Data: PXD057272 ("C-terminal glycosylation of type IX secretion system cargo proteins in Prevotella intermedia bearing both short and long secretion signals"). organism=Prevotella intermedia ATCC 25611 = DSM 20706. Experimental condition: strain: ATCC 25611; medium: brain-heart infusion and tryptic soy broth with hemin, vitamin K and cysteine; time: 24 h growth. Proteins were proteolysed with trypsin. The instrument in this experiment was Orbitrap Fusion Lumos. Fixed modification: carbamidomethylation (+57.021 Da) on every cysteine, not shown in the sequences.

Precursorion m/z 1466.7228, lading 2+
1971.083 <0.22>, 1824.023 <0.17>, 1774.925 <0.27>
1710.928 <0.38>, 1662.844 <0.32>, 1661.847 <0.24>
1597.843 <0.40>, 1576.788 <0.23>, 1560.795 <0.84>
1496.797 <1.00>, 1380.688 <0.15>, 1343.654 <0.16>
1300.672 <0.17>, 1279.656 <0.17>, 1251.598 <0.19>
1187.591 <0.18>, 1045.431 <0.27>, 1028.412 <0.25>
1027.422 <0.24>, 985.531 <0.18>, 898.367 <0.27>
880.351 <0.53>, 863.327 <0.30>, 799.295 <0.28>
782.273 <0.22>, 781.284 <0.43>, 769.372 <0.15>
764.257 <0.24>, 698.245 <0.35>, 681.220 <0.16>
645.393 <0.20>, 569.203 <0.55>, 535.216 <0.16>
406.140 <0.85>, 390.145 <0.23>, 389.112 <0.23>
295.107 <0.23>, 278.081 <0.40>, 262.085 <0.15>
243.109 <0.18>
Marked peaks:
645.39,y6
1251.60,y11
1560.80,y14 +PVL
1661.85,y15 +T
1774.93,y16 +L
278.08,b2 +M(+31.99)N
406.14,b3 +Q
569.20,b4 +Y
698.25,b5 +E
799.30,b6 +T
898.37,b7 +V
1045.43,b8 +F
985.53,y9-CH4SO
1187.59,y11-CH4SO
1300.67,y12-CH4SO
1496.80,y14-CH4SO
1597.84,y15-CH4SO
1710.93,y16-CH4SO
1824.02,y17-CH4SO
1971.08,y18-CH4SO
389.11,b3-NH3
681.22,b5-NH3
781.28,b6-H2O
782.27,b6-NH3
880.35,b7-H2O
1027.42,b8-H2O
1028.41,b8-NH3
243.11,internal NQ
535.22,internal NQYE
1662.84,y15 isotope
First choice: M(+31.99)NQYETVFILTPVLSDEQM(+15.99)KEAVAK (probable, 85%) / other (unlikely, 15%)
Bond coverage: 12 of 24
Species: Prevotella intermedia